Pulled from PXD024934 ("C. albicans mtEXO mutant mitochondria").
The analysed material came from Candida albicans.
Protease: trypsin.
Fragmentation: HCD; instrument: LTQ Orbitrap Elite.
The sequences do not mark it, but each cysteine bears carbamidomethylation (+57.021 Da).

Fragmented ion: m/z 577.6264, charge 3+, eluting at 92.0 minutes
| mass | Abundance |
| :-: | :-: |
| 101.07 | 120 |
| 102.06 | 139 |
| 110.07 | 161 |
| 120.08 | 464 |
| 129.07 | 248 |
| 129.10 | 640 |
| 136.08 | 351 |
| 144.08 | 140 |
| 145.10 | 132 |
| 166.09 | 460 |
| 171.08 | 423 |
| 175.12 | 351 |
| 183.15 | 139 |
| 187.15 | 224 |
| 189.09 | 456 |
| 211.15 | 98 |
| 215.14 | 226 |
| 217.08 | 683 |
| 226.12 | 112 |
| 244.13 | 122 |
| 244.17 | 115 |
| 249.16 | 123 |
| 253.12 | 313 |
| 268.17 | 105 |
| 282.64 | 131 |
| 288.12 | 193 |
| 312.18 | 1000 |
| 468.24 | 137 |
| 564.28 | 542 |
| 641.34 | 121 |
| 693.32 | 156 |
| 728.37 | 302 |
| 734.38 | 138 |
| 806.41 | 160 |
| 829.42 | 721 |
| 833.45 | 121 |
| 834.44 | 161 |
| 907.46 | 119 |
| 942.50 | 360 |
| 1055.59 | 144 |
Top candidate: TDSEAATLITSTIDHR
Confidence in the match: 0.99
Modifications: none
Theoretical neutral mass: 1729.8483 Da
Error: +5.3 ppm
Bond coverage: 8 of 15
Source protein: Isocitrate lyase (ICL1, Q9P8Q7)
Residues: 248-263
Organism: Candida albicans
Precursor neutral mass: 1729.857 Da
Residues whose order the peaks leave open: T1-D2, S3-T7, T12-D14
Assignments: 175.12 = y1, 312.18 = y2, 641.34 = y5, 728.37 = y6, 829.42 = y7, 942.50 = y8, 1055.59 = y9, 217.08 = b2, 806.41 = y15-18^2+, 189.09 = a2, 187.15 = int. TL-28, 215.14 = int. TL, 226.12 = int. AAT-18, 244.13 = int. AAT, 288.12 = int. SEA, 102.06 = imm E, 110.07 = imm H